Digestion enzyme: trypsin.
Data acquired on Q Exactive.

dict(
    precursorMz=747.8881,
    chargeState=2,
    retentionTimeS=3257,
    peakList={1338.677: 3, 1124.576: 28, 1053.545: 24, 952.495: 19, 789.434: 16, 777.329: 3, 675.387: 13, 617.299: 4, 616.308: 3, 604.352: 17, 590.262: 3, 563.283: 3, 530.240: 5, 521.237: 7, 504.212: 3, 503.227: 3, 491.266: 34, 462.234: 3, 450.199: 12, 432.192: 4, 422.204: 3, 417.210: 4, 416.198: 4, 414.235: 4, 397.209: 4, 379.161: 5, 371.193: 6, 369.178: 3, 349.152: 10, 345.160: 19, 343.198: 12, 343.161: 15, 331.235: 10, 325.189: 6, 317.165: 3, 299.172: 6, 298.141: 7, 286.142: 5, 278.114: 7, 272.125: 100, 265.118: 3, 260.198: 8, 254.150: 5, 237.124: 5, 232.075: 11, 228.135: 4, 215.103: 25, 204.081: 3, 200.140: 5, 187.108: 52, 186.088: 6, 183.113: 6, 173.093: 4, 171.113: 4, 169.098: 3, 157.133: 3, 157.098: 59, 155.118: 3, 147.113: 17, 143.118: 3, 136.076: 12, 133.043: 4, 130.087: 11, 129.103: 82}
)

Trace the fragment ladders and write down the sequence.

The neutral mass calculated from the precursor m/z 747.8881 and charge 2+ is 1493.762 Da.

y series (read from the C-terminus; start 19.018, water plus a proton):
y1 147.113: +128.095 = K
y2 260.198: +113.085 = L/I
y3 331.235: +71.037 = A
y4 491.266: +160.031 = C(+57.02)
y5 604.352: +113.086 = L/I
y6 675.387: +71.035 = A
y7 789.434: +114.047 = N
y8 952.495: +163.061 = Y
y9 1053.545: +101.050 = T
y10 1124.576: +71.031 = A
y12 1338.677: +214.101 = a gap that could be D + V
From: last y ion; to: whole peptide (MH+); difference: 156.09 = a gap that could be R, or G + V

b series, reading in from the N-terminus, initial value a proton (1.007):
b? 157.098: +156.091 = a gap that could be R, or G + V
b? 272.125: +115.027 = D
b? 371.193: +99.068 = V

Combined: [156.091]DVATYNALC[Carbamidomethyl]ALK. These steps give only the mass of each gap. Mass does not tell L from I, so L stands for either.

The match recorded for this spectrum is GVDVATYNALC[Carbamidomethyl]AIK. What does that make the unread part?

GV accounts for the 156.091 gap (calc. 156.090).
Its calculated mass is 1493.755 Da, and the precursor gives 1493.762.

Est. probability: 0.99
Annotation: a2 at 129.103; y1-NH3 at 130.087; imm(C(cam)) at 133.043; imm(Y) at 136.076; internal VA-CO at 143.118; y1 at 147.113; b2 at 157.098; internal VA at 171.113; internal AT at 173.093; internal NA at 186.088; internal VD-CO at 187.108; internal C[Carbamidomethyl]A-CO at 204.081; internal VD at 215.103; internal C[Carbamidomethyl]A at 232.075; internal TY-CO at 237.124; y2 at 260.198; internal TY at 265.118; b3 at 272.125; internal YN at 278.114; internal DVA at 286.142; internal NAL at 299.172; y3 at 331.235; a4 at 343.198; internal ALC[Carbamidomethyl] at 345.160; internal YNA at 349.152; b4 at 371.193; internal TYN at 379.161; internal ALC[Carbamidomethyl]A at 416.198; internal ATYN at 450.199; internal YNAL at 462.234; y4 at 491.266; y5 at 604.352; y6 at 675.387; y7 at 789.434; y8 at 952.495; y9 at 1053.545; y10 at 1124.576; y12 at 1338.677